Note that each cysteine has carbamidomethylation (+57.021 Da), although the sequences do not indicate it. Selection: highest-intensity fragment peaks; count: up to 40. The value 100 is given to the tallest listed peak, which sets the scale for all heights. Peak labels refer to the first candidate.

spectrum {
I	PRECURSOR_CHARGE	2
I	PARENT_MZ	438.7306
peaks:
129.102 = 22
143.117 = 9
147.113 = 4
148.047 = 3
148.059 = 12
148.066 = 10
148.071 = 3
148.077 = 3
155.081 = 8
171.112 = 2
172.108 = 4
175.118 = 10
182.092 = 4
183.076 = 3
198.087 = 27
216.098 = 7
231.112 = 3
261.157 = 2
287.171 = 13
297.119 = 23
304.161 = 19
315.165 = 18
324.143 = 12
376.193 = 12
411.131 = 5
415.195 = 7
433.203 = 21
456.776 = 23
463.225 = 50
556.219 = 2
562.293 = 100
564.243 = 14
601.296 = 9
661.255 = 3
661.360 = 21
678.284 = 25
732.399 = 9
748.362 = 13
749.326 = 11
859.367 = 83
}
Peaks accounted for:
* 143.117 = internal-AV-CO
* 171.112 = internal-AV
* 175.118 = y1
* 198.087 = b3-H2O
* 216.098 = b3
* 287.171 = a4
* 315.165 = b4
* 376.193 = y4
* 463.225 = y5
* 562.293 = y6
* 661.360 = y7
* 732.399 = y8
Assignment: GSAVVSGGSR
Confidence: 99%
Also possible: -
Formula: C34H61N13O14
Calculated monoisotopic mass: 875.4461 Da
Intensity explained: 44%
Bonds covered: 6 of 9
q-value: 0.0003
Order taken from the database: G1-S2, G7-S9

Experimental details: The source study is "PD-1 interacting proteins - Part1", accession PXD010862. The sample was taken from Mus musculus. Conditions of this sample: material: CD4+ effector T cells; extract: Strep-Tactin affinity purification of PD-1 complexes. Cleaved with trypsin. The peptides were measured on Orbitrap Fusion Lumos. The peak lists were processed by MaxQuant, which moves fragments of known charge to their 1+ m/z.